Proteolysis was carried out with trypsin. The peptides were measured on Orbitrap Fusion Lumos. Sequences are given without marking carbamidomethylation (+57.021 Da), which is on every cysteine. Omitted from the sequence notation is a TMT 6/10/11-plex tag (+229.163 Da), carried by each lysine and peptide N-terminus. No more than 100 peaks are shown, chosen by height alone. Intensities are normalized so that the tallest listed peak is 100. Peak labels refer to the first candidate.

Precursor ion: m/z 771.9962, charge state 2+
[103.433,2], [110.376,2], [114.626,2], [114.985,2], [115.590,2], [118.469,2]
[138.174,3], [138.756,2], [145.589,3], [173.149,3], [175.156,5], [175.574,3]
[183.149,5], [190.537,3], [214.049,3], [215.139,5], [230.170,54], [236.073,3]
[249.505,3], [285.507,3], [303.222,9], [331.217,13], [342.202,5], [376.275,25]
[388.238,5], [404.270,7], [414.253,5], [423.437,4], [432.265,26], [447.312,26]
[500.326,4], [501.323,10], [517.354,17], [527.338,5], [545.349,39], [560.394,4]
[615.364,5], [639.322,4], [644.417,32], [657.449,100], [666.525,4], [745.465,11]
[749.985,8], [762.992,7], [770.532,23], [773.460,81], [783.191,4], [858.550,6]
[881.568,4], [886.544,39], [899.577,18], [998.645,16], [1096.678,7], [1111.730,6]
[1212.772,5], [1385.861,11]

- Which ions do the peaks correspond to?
  - y1 +K, 376.28
- y2 +A, 447.31
- y3 +I, 560.39
- y4 +P, 657.45
- y6 +EL, 899.58
- y7 +V, 998.65
- y8 +L, 1111.73
- y9 +T, 1212.77
- b1 +T, 331.22
- b2 +T, 432.27
- b3 +L, 545.35
- b4 +V, 644.42
- b6 +EL, 886.54
- b8 +PI, 1096.68
- y6-H2O, 881.57
- b2-H2O, 414.25
- b3-H2O, 527.34
- a1, 303.22
- a2, 404.27
- a3, 517.35
- a6, 858.55
- p-H2O(2+), 762.99
- int(TL), 215.14
- int(LVE), 342.20
- cleaved tag, 230.17

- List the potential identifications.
  TTLVELPIAK [secure, 99%]

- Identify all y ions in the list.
  y1, y2, y3, y4, y6, y7, y8 and y9.

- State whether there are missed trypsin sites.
  Missed sites: 0.